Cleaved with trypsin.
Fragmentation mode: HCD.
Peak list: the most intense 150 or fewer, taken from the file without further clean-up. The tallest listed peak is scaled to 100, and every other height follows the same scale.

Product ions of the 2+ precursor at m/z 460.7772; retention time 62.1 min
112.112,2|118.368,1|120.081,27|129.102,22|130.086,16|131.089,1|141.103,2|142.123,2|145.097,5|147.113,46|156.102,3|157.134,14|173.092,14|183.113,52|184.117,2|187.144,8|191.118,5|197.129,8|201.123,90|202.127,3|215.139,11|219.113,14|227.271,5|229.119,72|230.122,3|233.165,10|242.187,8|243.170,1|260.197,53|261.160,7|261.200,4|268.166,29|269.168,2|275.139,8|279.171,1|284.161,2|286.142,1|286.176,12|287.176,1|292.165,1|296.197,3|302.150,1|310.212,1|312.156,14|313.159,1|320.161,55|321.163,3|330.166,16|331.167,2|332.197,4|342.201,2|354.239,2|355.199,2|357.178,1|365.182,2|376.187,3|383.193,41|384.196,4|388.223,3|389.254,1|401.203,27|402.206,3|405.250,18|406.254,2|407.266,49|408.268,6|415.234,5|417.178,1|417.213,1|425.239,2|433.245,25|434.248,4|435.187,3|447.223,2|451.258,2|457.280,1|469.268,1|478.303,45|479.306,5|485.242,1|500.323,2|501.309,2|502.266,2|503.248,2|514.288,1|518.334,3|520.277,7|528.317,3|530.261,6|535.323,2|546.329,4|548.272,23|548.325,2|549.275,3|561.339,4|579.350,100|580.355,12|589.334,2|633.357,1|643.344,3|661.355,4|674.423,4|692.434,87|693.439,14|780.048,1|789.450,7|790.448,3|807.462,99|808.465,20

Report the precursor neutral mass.
919.540 Da, which is the difference m/z − 1.00728 multiplied by 2.

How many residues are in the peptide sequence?
Peptide length = 8 residues.

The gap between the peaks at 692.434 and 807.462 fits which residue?
The gap amounts to 115.028; the matching residue is aspartate (D) at residue mass 115.027.

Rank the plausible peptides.
LDITAFLK (firm)

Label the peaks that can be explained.
147.113 [y1] | 260.197 [y2] | 407.266 [y3] | 478.303 [y4] | 579.350 [y5] | 692.434 [y6] | 807.462 [y7] | 229.119 [b2] | 342.201 [b3] | 514.288 [b5] | 661.355 [b6] | 129.102 [y1-H2O] | 130.086 [y1-NH3] | 242.187 [y2-H2O] | 243.170 [y2-NH3] | 389.254 [y3-H2O] | 561.339 [y5-H2O] | 674.423 [y6-H2O] | 789.450 [y7-H2O] | 425.239 [b4-H2O] | 643.344 [b6-H2O] | 201.123 [a2] | 633.357 [a6] | 145.097 [int. TA-CO] | 173.092 [int. TA] | 187.144 [int. IT-CO] | 191.118 [int. AF-CO] | 197.129 [int. IT-H2O] | 215.139 [int. IT] | 219.113 [int. AF] | 233.165 [int. FL-CO] | 261.160 [int. FL] | 268.166 [int. ITA-H2O] | 286.176 [int. ITA] | 302.150 [int. TAF-H2O] | 312.156 [int. DIT-H2O] | 320.161 [int. TAF] | 330.166 [int. DIT] | 332.197 [int. AFL] | 401.203 [int. DITA] | 433.245 [int. ITAF] | 120.081 [imm. F] | 131.089 [y1-NH3 13C] | 202.127 [a2 13C] | 230.122 [b2 13C] | 261.200 [y2 13C] | 269.168 [int. ITA-H2O 13C] | 313.159 [int. DIT-H2O 13C] | 321.163 [int. TAF 13C] | 331.167 [int. DIT 13C] | 402.206 [int. DITA 13C] | 408.268 [y3 13C] | 434.248 [int. ITAF 13C] | 479.306 [y4 13C] | 580.355 [y5 13C] | 693.439 [y6 13C] | 790.448 [y7-H2O 13C] | 808.465 [y7 13C]

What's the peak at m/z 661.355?
The identity of the m/z 661.355 peak is b6: the first 6 residues (LDITAF), charge 1+.